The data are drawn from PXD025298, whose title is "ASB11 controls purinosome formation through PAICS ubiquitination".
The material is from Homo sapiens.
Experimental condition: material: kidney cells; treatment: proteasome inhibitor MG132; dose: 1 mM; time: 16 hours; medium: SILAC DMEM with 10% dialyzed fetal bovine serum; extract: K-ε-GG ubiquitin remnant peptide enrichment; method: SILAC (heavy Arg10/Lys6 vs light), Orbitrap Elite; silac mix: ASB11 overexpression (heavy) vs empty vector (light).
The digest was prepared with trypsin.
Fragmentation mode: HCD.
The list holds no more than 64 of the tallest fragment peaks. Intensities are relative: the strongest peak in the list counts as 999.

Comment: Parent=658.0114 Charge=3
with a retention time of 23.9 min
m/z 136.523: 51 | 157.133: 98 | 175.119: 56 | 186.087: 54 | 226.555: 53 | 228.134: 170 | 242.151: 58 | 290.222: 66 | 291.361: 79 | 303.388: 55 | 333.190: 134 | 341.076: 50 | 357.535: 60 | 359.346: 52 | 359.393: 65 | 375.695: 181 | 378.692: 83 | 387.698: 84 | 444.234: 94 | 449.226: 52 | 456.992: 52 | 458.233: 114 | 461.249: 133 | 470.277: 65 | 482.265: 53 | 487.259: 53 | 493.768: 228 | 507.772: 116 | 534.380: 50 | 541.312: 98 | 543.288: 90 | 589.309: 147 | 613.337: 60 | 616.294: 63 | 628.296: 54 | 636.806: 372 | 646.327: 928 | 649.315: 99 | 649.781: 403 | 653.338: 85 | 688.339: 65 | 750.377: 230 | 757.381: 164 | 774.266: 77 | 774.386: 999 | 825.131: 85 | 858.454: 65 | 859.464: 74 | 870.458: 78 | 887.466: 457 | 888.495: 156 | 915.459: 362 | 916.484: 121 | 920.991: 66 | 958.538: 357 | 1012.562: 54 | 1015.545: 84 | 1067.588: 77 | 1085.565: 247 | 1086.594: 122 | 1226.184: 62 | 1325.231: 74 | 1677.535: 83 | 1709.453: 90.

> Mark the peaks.
  175.119 y1
  186.087 int QG
  228.134 b2
  242.151 int IQ
  333.190 y3
  378.692 y7-H2O²⁺
  387.698 y7²⁺
  444.234 y8²⁺
  449.226 b8-H2O²⁺
  458.233 b8²⁺
  461.249 y4
  470.277 b3
  507.772 b9²⁺
  541.312 b4
  543.288 b10²⁺
  589.309 y5
  613.337 y12-H2O²⁺
  646.327 y6
  757.381 y7-NH3
  774.386 y7
  858.454 b7
  870.458 y8-NH3
  887.466 y8
  915.459 b8
  1085.565 b10

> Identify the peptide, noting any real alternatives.
VQK(gg)ASTEGVAIQGQQGTR
Estimated confidence: 99%
Other possibilities: none in contention

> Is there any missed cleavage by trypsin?
It has none.

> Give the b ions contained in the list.
b2, b3, b4, b7, b8, b9 and b10.